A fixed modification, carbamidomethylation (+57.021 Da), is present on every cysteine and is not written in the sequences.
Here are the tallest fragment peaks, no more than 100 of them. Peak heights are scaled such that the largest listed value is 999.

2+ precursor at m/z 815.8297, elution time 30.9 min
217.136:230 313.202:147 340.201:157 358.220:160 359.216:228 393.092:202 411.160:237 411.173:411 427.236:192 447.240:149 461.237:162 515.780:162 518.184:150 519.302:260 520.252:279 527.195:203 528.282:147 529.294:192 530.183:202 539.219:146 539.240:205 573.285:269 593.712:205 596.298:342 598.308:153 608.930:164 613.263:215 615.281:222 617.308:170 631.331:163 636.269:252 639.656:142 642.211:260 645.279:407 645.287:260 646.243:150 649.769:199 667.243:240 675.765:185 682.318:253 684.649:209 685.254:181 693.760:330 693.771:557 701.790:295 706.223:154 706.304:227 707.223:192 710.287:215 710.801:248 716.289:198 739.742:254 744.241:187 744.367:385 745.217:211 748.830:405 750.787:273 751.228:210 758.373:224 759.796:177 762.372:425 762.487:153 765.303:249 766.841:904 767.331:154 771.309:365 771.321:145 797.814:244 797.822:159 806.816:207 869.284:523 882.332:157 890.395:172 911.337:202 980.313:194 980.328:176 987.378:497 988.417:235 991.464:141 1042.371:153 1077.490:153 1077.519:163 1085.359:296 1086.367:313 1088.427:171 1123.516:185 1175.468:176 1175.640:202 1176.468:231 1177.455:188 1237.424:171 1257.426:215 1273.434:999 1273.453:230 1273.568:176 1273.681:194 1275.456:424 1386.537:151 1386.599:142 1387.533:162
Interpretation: LMLSTSEYS[Phospho]QS[Phospho]PK (confidence 0.65); else LMLSTSEY[Phospho]SQS[Phospho]PK (confidence 0.30)
Source protein: TP53-binding protein 1 (TP53BP1, Q12888)
Species: Homo sapiens
Neutral mass: 1629.645 Da
Assigned peaks for the leading candidate:
y3: 411.160
y4: 539.219
y5: 706.223
y6: 869.284
y8: 1085.359
y9^2+: 593.712
y10: 1273.434
y11: 1386.537
y11^2+: 693.760
b3: 358.220
b7: 762.372
y6-98: 771.309
y7-18: 980.313
y8-98: 987.378
y9-98: 1088.427
y10-98: 1175.468
y11-17^2+: 685.254
y12-98^2+: 710.287
b3-18: 340.201
b4-18: 427.236
b5-18: 528.282
b7-18: 744.367
a2: 217.136
p-98^2+: 766.841
p-18^2+: 806.816
y8 isotope: 1086.367
y10-98 isotope: 1176.468
y11 isotope: 1387.533

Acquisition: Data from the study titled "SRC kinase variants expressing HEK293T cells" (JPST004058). This one is from Homo sapiens. Peptides were generated by digestion with trypsin.